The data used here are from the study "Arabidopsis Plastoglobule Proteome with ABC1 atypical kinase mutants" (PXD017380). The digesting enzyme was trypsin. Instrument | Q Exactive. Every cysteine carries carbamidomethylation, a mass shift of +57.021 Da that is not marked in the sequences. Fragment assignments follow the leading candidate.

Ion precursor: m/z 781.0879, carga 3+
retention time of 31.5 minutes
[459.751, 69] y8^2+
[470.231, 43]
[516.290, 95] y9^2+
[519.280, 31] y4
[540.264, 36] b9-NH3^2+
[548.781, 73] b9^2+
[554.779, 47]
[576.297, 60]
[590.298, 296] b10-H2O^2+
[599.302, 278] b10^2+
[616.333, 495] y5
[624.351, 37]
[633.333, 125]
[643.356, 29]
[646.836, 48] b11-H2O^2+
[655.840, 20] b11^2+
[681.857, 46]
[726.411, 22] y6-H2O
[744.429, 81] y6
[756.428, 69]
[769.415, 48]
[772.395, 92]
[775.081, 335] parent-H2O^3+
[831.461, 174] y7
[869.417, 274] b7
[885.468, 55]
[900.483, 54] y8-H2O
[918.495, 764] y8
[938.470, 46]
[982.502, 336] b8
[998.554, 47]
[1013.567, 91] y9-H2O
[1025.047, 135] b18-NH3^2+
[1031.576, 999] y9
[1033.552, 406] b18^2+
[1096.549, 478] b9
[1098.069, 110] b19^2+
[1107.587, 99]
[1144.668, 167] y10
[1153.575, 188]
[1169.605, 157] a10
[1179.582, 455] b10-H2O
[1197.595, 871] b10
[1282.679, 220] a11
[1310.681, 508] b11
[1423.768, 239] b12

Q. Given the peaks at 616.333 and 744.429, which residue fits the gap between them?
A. The separation is 128.096, consistent with lysine (K) at residue mass 128.095.

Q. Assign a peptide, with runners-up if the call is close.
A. ASYLRYDLNTIISSKPKDEK [secure]

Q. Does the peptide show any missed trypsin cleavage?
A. Uncut after R5 and K17; total 2.

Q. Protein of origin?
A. Oxygen-evolving enhancer protein 3-1, chloroplastic (PSBQ1, Q9XFT3), residues 157 to 176; it is shared, with other genes numbering 3.

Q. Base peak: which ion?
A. The m/z 1031.576 peak is y9, meaning the last 9 residues (ISSKPKDEK), charge 1+.